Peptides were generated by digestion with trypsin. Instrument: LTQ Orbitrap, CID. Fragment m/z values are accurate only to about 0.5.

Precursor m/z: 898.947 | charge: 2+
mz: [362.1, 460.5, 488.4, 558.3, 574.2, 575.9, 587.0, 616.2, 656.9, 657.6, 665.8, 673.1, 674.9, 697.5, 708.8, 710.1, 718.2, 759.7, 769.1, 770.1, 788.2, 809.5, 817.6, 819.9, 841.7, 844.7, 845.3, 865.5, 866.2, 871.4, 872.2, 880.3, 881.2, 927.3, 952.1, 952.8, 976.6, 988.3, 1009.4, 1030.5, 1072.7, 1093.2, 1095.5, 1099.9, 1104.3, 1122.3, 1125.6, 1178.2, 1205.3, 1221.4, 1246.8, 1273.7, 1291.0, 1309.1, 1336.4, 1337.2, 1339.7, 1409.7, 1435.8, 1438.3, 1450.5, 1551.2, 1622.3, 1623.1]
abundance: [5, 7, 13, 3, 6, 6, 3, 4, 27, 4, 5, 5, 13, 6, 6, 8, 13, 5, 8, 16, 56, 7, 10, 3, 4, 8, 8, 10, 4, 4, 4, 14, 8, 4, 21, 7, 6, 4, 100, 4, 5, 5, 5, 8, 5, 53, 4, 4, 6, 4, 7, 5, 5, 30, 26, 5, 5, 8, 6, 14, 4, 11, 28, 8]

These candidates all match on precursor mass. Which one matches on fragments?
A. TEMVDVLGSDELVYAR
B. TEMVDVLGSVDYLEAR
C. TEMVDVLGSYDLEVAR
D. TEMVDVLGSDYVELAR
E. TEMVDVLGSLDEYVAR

Answer: D

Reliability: 0.99
Marked peaks: 575.9 = b5, 587.0 = y5, 656.9 = b6-H2O, 674.9 = b6, 718.2 = y13++, 770.1 = b7-H2O, 788.2 = b7, 845.3 = b8, 952.1 = y8, 1009.4 = y9, 1104.3 = y10-H2O, 1122.3 = y10, 1221.4 = y11, 1309.1 = b12, 1336.4 = y12, 1337.2 = y12 M+1, 1438.3 = b13, 1622.3 = b15, 1623.1 = b15 M+1